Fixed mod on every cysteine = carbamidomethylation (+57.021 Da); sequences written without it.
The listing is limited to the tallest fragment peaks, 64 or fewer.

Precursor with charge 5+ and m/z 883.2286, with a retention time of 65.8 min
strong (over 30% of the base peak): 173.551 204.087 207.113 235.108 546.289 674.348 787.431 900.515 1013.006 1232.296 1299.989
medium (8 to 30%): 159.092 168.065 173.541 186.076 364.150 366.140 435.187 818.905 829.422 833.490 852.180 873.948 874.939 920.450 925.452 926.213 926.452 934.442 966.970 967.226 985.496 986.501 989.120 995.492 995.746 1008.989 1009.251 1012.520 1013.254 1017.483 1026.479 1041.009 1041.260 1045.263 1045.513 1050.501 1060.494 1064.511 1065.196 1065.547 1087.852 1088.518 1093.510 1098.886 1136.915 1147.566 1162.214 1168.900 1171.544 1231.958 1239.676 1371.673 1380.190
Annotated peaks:
* 546.289 = y6
* 674.348 = y8 +GA
* 787.431 = y9 +L
* 900.515 = y10 +L
* 985.496 = y27^3+
* 235.108 = b2 +AY
* 364.150 = b3 +E
* 435.187 = b4 +A
* 207.113 = a2
Potential peptides:
1. AYEALYNFSHFNPVQTQIFHTLYHTDCNVLLGAPTGSGK via the M+1 peak 15%
2. AYEALYNFSHFN[+0.9840]PVQTQIFHTLYHTDCNVLLGAPTGSGK 10%
3. AYEALYN[+0.9840]FSHFNPVQTQIFHTLYHTDCNVLLGAPTGSGK 10%
4. AYEALYNFSHFNPVQTQIFHTLYHTDCN[+0.9840]VLLGAPTGSGK 10%

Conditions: Sample organism: Mus musculus. The sample: material: macrophage protein extract; treatment: LPS stimulation overnight; dose: 500 ng/ml LPS; extract: immunoprecipitation with biotinylated monoclonal antibody. Enzyme: trypsin. Which instrument and fragmentation? Orbitrap Fusion Lumos and HCD.